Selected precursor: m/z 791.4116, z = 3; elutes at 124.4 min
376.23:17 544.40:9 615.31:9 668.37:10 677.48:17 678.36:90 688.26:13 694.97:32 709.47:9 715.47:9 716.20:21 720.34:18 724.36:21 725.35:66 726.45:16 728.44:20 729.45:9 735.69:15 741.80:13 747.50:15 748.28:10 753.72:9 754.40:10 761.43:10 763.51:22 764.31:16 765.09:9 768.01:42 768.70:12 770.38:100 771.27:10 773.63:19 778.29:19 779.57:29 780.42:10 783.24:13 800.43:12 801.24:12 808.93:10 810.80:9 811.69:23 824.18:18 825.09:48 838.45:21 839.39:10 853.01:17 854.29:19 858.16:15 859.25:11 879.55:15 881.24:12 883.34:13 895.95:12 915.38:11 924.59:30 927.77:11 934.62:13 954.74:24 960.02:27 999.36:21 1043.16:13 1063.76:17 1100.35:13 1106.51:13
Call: [TMT6plex]-AQDALPFFM[Oxidation]MHLGYEK[TMT6plex] (80%) or [TMT6plex]-AQDALPFFMM[Oxidation]HLGYEK[TMT6plex] (15%)
Source protein: Cytoskeleton-associated protein 5 (CKAP5, Q14008)
What each peak is (top candidate): 376.23: y1+, 615.31: b4+, 668.37: y3+, 725.35: y4+, 726.45: y4+ isotope, 728.44: b5+, 729.45: b5+ isotope, 768.01: b11++, 838.45: y5+, 839.39: y5+ isotope, 853.01: b13++, 879.55: y12++, 934.62: b14++, 1106.51: y7+

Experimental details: Origin (species): Homo sapiens. Sample conditions: fraction: 5. Digestion: trypsin. Data were collected with CID fragmentation on Orbitrap Fusion Lumos. Fragment masses are of low resolution, good to about 0.5 m/z.